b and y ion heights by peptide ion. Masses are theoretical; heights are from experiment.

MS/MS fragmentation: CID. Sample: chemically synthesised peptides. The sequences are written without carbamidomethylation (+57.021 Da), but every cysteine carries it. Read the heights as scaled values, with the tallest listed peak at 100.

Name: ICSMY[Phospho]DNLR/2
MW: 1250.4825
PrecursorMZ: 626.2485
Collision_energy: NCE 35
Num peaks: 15
274.122 18 b2
288.203 2 y2
361.154 4 b3
402.246 3 y3
446.175 2 y6++
489.691 4 y7++
492.194 1 b4
517.273 5 y4
569.706 34 y8++
735.224 2 b5
760.303 15 y5
850.251 3 b6
891.343 12 y6
978.375 100 y7
1077.378 1 b8

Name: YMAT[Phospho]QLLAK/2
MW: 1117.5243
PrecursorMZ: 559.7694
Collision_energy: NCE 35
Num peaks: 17
218.150 22 y2
286.692 1 y5++
295.111 38 b2
331.234 26 y3
366.148 9 b3
412.717 4 y7++
444.318 17 y4
478.238 11 y8++
547.162 3 b4
572.377 15 y5
675.221 5 b5
753.391 13 y6
788.305 8 b6
824.428 100 y7
901.389 9 b7
955.468 10 y8
972.426 12 b8

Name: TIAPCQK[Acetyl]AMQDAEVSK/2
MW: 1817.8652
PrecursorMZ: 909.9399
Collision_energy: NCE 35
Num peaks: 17
333.213 1 y3
533.293 2 y5
648.320 2 y6
718.829 1 y12++
767.355 100 y13++
776.378 2 y7
802.874 35 y14++
841.424 2 b7
978.456 5 y9
1043.501 1 b9
1148.562 2 y10
1171.560 1 b10
1276.620 1 y11
1286.587 1 b11
1486.667 1 b13
1533.704 4 y13
1585.735 2 b14

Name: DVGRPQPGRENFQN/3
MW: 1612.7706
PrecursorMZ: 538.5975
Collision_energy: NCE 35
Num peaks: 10
215.103 4 b2
327.172 2 b6++
428.225 1 b4
482.260 5 b9++
593.784 1 y10++
603.802 3 b11++
653.337 2 b6
677.337 8 b12++
700.345 49 y12++
741.366 100 b13++

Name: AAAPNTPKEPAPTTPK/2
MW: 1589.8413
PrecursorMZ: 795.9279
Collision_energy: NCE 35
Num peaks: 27
244.166 8 y2
345.213 3 y3
526.262 4 b6
533.301 2 y10++
543.314 9 y5
573.301 1 b12++
583.824 3 y11++
614.351 1 y6
623.315 1 b7
623.825 1 b13++
640.846 2 y12++
674.349 1 b14++
689.372 100 y13++
711.404 21 y7
724.891 30 y14++
751.410 3 b8
760.409 5 y15++
840.446 4 y8
880.452 11 b9
968.541 2 y9
1048.542 15 b11
1065.594 39 y10
1166.642 4 y11
1246.643 2 b13
1280.684 2 y12
1347.690 20 b14
1377.737 4 y13

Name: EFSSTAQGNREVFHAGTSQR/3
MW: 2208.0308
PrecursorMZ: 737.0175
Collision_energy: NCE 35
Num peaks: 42
274.643 3 y5++
277.118 4 b2
303.178 4 y2
310.162 1 y6++
364.150 3 b3
378.691 26 y7++
390.210 43 y3
452.225 15 y8++
491.257 7 y4
501.759 15 y9++
539.749 4 b10++
548.279 63 y5
552.230 4 b5
566.281 6 y10++
604.271 15 b11++
619.316 79 y6
623.267 7 b6
644.331 13 y11++
653.805 12 b12++
701.353 18 y12++
727.339 75 b13++
729.863 31 y13++
756.375 37 y7
793.893 19 y14++
795.868 35 b14++
808.347 6 b8
829.411 50 y15++
831.387 40 b15++
859.898 4 b16++
879.935 28 y16++
903.443 31 y8
910.422 6 b17++
922.390 3 b9
923.451 49 y17++
966.967 100 y18++
1002.512 3 y9
1017.967 12 b19++
1040.501 6 y19++
1131.554 3 y10
1207.534 6 b11
1306.602 7 b12
1453.671 7 b13

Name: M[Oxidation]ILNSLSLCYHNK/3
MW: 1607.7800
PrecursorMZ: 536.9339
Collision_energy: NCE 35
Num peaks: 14
261.127 12 b2
361.158 2 y5++
374.211 5 b3
417.700 4 y6++
461.216 12 y7++
517.758 7 y8++
561.278 14 y4
575.286 4 b5
618.296 23 y10++
674.838 100 y11++
721.309 7 y5
731.844 14 b12++
834.393 2 y6
921.425 5 y7

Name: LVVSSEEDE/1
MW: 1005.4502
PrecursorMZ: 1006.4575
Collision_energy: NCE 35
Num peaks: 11
312.228 3 b3
392.130 2 y3
399.260 7 b4
486.292 3 b5
521.173 1 y4
608.205 15 y5
615.335 23 b6
695.237 47 y6
744.377 50 b7
794.305 64 y7
859.404 100 b8

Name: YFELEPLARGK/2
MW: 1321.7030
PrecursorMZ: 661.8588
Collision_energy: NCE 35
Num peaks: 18
311.139 17 b2
321.208 2 y6++
360.235 3 y3
431.272 4 y4
440.182 17 b3
442.272 2 y8++
506.793 14 y9++
544.357 2 y5
553.266 7 b4
580.327 10 y10++
641.409 100 y6
682.308 6 b5
770.452 32 y7
883.536 24 y8
892.445 1 b7
963.482 1 b8
1012.579 16 y9
1119.583 2 b9

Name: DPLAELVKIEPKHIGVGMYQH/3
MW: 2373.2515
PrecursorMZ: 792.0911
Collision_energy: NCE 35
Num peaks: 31
326.171 15 b3
397.208 15 b4
447.199 10 y3
521.250 55 y9++
526.251 25 b5
578.239 5 y4
633.824 90 y11++
635.261 55 y5
639.335 45 b6
698.346 10 y12++
734.329 10 y6
735.919 15 b13++
738.403 50 b7
818.935 50 y14++
820.972 10 b15++
868.469 55 y15++
870.506 25 b16++
899.017 5 b17++
904.435 45 y8
925.011 50 y16++
964.537 15 b18++
979.582 25 b9
989.533 55 y17++
1025.051 100 y18++
1041.493 30 y9
1046.069 25 b19++
1081.593 25 y19++
1108.625 55 b10
1110.098 100 b20++
1266.641 10 y11
1333.773 15 b12

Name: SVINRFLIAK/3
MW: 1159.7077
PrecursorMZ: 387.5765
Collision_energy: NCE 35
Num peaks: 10
147.113 2 y1
187.108 13 b2
285.672 1 b5++
331.234 3 y3
359.206 4 b6++
415.748 1 b7++
431.269 8 y7++
444.318 1 y4
487.811 100 y8++
537.345 2 y9++

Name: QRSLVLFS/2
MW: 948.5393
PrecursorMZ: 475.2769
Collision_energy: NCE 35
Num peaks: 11
253.118 23 y2
285.167 1 b2
349.221 4 b6++
366.202 9 y3
411.248 2 y7++
422.756 100 b7++
465.271 3 y4
485.283 2 b4
584.352 17 b5
697.436 39 b6
844.504 4 b7